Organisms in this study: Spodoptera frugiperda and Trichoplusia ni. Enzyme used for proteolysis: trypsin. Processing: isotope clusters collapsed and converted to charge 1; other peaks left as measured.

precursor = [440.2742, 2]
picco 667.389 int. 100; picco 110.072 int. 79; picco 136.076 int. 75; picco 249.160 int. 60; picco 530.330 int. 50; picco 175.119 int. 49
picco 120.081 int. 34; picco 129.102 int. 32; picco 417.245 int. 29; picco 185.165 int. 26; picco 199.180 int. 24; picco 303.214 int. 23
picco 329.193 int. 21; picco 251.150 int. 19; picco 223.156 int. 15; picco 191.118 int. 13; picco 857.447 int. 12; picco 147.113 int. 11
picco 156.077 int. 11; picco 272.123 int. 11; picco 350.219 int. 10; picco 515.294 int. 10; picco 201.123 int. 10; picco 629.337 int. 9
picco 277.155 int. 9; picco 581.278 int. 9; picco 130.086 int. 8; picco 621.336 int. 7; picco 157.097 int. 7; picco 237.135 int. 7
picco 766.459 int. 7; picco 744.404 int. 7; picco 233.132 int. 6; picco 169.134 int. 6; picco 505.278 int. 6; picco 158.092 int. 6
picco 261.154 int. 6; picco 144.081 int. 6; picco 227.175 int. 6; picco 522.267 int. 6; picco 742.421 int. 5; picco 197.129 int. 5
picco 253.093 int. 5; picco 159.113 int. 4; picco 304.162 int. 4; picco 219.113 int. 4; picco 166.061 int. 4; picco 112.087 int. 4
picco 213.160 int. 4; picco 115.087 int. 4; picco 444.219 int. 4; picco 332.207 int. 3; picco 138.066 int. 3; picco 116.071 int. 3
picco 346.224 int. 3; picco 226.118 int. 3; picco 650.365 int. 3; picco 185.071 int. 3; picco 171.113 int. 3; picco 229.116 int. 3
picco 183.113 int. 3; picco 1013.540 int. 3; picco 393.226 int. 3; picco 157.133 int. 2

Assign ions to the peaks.
175.119,y1 +R
304.162,y2 +E
417.245,y3 +L
530.330,y4 +L
667.389,y5 +H
766.459,y6 +V
213.160,b2 +LV
350.219,b3 +H
158.092,y1-NH3
650.365,y5-NH3
332.207,b3-H2O
185.165,a2
199.180,int. LL-CO
223.156,int. HL-CO
227.175,int. LL
237.135,int. VH
251.150,int. HL
110.072,imm H
112.087,imm R-NH3

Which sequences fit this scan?
1. LVHLLER | almost certain, 99%